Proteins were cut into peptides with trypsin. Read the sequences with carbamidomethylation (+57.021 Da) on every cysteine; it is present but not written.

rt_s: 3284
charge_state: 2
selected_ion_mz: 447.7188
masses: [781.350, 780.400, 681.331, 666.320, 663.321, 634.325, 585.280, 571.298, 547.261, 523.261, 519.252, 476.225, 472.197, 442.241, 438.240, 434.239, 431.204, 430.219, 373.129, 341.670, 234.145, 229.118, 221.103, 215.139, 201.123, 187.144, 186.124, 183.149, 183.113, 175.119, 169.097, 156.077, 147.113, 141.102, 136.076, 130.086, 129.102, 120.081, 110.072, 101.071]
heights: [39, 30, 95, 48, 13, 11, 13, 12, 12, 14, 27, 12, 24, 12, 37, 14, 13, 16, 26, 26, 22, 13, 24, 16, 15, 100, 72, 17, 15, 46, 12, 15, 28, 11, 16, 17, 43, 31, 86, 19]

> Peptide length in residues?
The peptide is 8 residues long.

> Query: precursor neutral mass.
It comes to 893.423 Da, via (m/z − 1.00728) × 2.

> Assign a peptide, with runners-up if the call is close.
IDFGESAR
Conf.: 99%

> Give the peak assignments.
120.08: imm(F)
175.12: y1
201.12: a2
229.12: b2
519.25: y5
666.32: y6
781.35: y7

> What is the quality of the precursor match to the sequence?
From the calculated m/z, 447.7194, an error of -1.4 ppm follows.